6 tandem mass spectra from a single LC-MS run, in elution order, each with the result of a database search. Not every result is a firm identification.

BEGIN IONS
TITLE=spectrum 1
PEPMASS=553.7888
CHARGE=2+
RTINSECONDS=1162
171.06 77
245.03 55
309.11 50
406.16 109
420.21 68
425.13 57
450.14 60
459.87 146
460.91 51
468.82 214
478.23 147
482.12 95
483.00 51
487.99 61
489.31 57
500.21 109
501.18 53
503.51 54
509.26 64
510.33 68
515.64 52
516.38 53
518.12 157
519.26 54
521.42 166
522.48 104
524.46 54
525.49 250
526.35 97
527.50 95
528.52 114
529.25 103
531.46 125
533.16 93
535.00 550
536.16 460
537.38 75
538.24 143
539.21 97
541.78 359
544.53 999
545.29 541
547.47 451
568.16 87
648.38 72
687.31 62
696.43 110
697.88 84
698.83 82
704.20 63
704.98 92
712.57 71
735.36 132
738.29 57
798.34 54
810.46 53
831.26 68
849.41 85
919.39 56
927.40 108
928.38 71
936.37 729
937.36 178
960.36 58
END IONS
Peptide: AVSNSDLSSVK, probability 99%
Calculated monoisotopic mass: 1105.5615 Da
Measured neutral mass: 1105.563 Da
Peptide ends: one end was not made by the enzyme
Fragment assignments: 420.21 y4, 533.16 y5, 648.38 y6, 735.36 y7, 849.41 y8, 936.37 y9, 468.82 y9++, 171.06 b2, 687.31 b7, 960.36 b10, 516.38 y5-NH3, 919.39 y9-NH3, 544.53 prec-H2O++, 937.36 y9 M+1

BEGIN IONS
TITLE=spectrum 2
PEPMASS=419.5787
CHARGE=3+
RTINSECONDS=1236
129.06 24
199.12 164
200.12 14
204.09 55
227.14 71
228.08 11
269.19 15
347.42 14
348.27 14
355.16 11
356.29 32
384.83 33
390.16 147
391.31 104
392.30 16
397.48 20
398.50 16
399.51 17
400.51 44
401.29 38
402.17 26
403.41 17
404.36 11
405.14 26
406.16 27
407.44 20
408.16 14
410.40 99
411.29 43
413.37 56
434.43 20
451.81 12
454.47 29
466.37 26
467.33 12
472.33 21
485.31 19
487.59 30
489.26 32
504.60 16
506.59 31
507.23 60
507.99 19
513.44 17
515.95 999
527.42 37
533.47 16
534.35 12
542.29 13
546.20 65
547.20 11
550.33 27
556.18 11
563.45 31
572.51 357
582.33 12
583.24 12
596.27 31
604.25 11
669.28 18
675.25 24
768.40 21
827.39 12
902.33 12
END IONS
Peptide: LIKVQEGVGEGK, probability 99%
Calculated monoisotopic mass: 1255.7136 Da
Measured neutral mass: 1255.714 Da
Peptide ends: one end was not made by the enzyme
Fragment assignments: 204.09 y2, 390.16 y4, 489.26 y5, 546.20 y6, 675.25 y7, 515.95 y10++, 572.51 y11++, 227.14 b2, 356.29 b6++, 768.40 b7, 384.83 b7++, 527.42 b10++, 129.06 y1-H2O, 199.12 a2, 547.20 y6 M+1

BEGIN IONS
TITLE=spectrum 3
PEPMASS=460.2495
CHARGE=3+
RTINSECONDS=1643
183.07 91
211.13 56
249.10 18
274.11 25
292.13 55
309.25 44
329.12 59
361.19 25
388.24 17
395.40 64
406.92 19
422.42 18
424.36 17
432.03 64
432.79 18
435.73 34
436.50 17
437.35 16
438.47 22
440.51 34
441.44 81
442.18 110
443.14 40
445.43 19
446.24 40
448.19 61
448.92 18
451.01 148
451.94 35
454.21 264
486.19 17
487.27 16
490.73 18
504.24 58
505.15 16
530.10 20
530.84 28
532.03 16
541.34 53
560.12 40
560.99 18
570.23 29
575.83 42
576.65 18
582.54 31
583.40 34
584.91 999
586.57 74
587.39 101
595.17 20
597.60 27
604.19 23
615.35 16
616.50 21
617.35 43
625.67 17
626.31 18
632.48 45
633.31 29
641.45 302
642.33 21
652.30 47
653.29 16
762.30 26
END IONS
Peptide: PLSTSFEISRNK, probability 99%
Calculated monoisotopic mass: 1377.7252 Da
Measured neutral mass: 1377.727 Da
Peptide ends: one end was not made by the enzyme
Fragment assignments: 504.24 y4, 617.35 y5, 541.34 y9++, 584.91 y10++, 641.45 y11++, 211.13 b2, 762.30 b7, 183.07 a2, 454.21 prec-H2O+++, 505.15 y4 M+1

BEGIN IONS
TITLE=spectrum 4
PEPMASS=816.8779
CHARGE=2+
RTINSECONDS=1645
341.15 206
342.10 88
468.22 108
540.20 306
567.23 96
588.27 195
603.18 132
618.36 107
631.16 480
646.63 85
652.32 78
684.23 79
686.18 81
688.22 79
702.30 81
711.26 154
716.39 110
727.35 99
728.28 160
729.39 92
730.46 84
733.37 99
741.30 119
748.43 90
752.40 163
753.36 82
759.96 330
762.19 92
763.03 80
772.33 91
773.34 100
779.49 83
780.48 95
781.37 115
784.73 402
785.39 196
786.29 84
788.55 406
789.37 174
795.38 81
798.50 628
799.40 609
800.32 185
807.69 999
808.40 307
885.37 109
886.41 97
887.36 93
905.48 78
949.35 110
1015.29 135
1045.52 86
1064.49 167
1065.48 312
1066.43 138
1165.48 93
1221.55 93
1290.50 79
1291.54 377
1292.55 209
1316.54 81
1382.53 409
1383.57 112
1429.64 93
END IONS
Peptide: LGHC[Carbamidomethyl]TDTDDTSLLGK, probability 98%
Calculated monoisotopic mass: 1631.7461 Da
Measured neutral mass: 1631.741 Da
Peptide ends: one end was not made by the enzyme
Fragment assignments: 618.36 y6, 733.37 y7, 949.35 y9, 1064.49 y10, 1165.48 y11, 468.22 b4, 684.23 b6, 785.39 b7, 1015.29 b9, 1316.54 b12, 1429.64 b13, 716.39 y7-NH3, 807.69 prec-H2O++, 786.29 b7 M+1

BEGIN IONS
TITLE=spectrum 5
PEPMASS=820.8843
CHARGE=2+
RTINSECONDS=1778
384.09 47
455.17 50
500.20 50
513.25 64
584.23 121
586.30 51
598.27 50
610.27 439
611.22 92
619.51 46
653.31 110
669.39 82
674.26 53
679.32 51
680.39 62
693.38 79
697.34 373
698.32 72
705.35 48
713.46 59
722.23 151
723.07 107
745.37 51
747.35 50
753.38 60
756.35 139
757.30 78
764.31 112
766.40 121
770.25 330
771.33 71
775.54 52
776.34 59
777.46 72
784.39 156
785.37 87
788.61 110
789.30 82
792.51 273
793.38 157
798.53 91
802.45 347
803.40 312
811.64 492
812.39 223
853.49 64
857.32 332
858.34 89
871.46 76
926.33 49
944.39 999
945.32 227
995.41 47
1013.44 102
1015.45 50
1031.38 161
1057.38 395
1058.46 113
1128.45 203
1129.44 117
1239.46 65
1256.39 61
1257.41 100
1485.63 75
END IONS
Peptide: VGVEQAISSC[Carbamidomethyl]PEEVH, probability 99%
Calculated monoisotopic mass: 1639.7512 Da
Measured neutral mass: 1639.754 Da
Peptide ends: one end was not made by the enzyme
Fragment assignments: 384.09 y3, 610.27 y5, 770.25 y6, 857.32 y7, 944.39 y8, 1057.38 y9, 1256.39 y11, 693.38 y12++, 584.23 b6, 697.34 b7, 784.39 b8, 871.46 b9, 1031.38 b10, 1257.41 b12, 1485.63 b14, 926.33 y8-H2O, 679.32 b7-H2O, 680.39 b7-NH3, 766.40 b8-H2O, 853.49 b9-H2O, 1013.44 b10-H2O, 669.39 a7, 756.35 a8, 1128.45 y10 or b11, 811.64 prec-H2O++, 611.22 y5 M+1, 698.32 b7 M+1, 785.37 b8 M+1, 858.34 y7 M+1, 945.32 y8 M+1, 1058.46 y9 M+1

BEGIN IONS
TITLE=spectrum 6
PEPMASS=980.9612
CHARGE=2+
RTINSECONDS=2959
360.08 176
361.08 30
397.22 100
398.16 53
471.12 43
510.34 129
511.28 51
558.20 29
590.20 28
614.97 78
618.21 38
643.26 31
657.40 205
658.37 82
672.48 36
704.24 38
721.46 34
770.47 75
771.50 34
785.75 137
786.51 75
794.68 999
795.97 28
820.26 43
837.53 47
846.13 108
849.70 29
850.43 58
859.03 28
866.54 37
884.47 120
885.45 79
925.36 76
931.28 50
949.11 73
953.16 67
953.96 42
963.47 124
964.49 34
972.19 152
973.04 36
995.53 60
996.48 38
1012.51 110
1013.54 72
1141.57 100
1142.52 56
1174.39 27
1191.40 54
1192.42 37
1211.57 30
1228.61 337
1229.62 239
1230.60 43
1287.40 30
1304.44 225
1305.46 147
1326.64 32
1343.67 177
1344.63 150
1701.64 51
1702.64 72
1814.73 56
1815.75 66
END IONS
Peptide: C[Pyro-carbamidomethyl]TEPFDSEQNLFLHIK, probability 75%
Measured neutral mass: 1959.908 Da
Fragment assignments: 397.22 y3, 510.34 y4, 657.40 y5, 770.47 y6, 884.47 y7, 1012.51 y8, 1141.57 y9, 1228.61 y10, 614.97 y10++, 1343.67 y11, 672.48 y11++, 794.68 y13++, 859.03 y14++, 471.12 b4, 618.21 b5, 820.26 b7, 1191.40 b10, 1304.44 b11, 1701.64 b14, 1814.73 b15, 866.54 y7-H2O, 995.53 y8-NH3, 1211.57 y10-NH3, 1326.64 y11-NH3, 931.28 b8-H2O, 1174.39 b10-NH3, 1287.40 b11-NH3, 590.20 a5, 972.19 prec-H2O++, 511.28 y4 M+1, 658.37 y5 M+1, 771.50 y6 M+1, 885.45 y7 M+1, 996.48 y8-NH3 M+1, 1013.54 y8 M+1, 1142.52 y9 M+1, 1192.42 b10 M+1, 1229.62 y10 M+1, 1305.46 b11 M+1, 1344.63 y11 M+1, 1815.75 b15 M+1

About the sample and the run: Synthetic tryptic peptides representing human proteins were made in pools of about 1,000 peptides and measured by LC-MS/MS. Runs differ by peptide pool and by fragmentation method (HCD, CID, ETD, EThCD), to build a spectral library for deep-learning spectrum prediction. Experimental condition: run type: standard; material: synthetic tryptic peptide pool. Fragmentation was carried out by CID, with Orbitrap Fusion ETD as the instrument. Fragment m/z values are accurate only to about 0.5. These are synthetic peptides, not a digest.